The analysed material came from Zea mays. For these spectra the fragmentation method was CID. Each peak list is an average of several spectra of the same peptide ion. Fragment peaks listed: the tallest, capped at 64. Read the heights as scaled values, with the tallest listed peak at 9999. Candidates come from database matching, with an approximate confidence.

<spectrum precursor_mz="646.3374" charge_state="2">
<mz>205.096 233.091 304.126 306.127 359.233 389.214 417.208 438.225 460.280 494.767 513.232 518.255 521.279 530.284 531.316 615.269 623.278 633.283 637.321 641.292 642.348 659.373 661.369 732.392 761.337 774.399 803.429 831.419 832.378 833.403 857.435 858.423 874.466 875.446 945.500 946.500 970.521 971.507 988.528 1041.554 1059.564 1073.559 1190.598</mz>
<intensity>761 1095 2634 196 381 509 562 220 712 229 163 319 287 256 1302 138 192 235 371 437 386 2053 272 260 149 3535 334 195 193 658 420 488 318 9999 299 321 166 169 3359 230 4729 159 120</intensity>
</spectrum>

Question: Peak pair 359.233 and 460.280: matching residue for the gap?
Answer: The gap amounts to 101.047; the matching residue is threonine (T) at residue mass 101.048.

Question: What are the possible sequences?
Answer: TMAITDQATALR - 0.99

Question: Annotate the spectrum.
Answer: 875.446 -> y8 | 1059.564 -> y10 | 774.399 -> y7 | 988.528 -> y9 | 304.126 -> b3 | 659.373 -> y6 | 531.316 -> y5 | 233.091 -> b2 | 205.096 -> a2 | 460.280 -> y4 | 417.208 -> b4 | 389.214 -> a4 | 858.423 -> y8-NH3 | 857.435 -> y8-H2O | 642.348 -> y6-NH3 | 359.233 -> y3 | 637.321 -> prec-H2O^2 | 518.255 -> b5 | 521.279 -> y10-H2O^2 | 530.284 -> y10^2 | 633.283 -> b6 | 1041.554 -> y10-H2O | 494.767 -> y9^2 | 438.225 -> y8^2 | 832.378 -> b8 | 971.507 -> y9-NH3 | 970.521 -> y9-H2O | 761.337 -> b7 | 615.269 -> b6-H2O | 1190.598 -> y11